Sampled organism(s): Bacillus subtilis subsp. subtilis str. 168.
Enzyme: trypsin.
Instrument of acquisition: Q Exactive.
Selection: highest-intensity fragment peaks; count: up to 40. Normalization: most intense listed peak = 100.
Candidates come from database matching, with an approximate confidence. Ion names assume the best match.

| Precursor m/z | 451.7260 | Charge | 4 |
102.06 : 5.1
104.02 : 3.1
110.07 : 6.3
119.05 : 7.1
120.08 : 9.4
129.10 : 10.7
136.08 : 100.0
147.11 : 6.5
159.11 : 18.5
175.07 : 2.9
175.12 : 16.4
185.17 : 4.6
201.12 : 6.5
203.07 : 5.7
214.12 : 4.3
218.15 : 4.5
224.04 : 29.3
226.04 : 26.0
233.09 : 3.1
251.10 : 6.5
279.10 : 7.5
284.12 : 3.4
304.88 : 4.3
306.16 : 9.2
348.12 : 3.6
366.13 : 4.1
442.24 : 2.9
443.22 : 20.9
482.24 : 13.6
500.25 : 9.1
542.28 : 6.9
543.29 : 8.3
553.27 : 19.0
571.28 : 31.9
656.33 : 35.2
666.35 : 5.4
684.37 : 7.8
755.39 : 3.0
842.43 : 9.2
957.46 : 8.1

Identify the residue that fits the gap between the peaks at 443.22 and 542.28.
A difference of 99.06 is observed; it matches valine (V), residue mass 99.07.

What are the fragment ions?
175.12 [y1] | 306.16 [y2] | 443.22 [y3] | 542.28 [y4] | 656.33 [y5] | 755.39 [y6] | 842.43 [y7] | 957.46 [y8] | 500.25 [b4] | 571.28 [b5] | 684.37 [b6] | 482.24 [b4-H2O] | 553.27 [b5-H2O] | 666.35 [b6-H2O] | 102.06 [a1] | 201.12 [a2] | 543.29 [a5] | 175.07 [DS-CO internal] | 203.07 [DS internal] | 214.12 [VN internal] | 251.10 [YD-CO internal] | 279.10 [YD internal] | 348.12 [YDS-H2O internal] | 366.13 [YDS internal] | 442.24 [VRDA internal] | 110.07 [Imm-H] | 136.08 [Imm-Y]

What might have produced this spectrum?
EVRDAIYDSVNVHMR [0.99]

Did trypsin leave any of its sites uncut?
1 altogether: after R3.

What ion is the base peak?
The annotation at m/z 136.08 is Imm-Y, which stands for the immonium ion of tyrosine.

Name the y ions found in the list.
y1, y2, y3, y4, y5, y6, y7 and y8.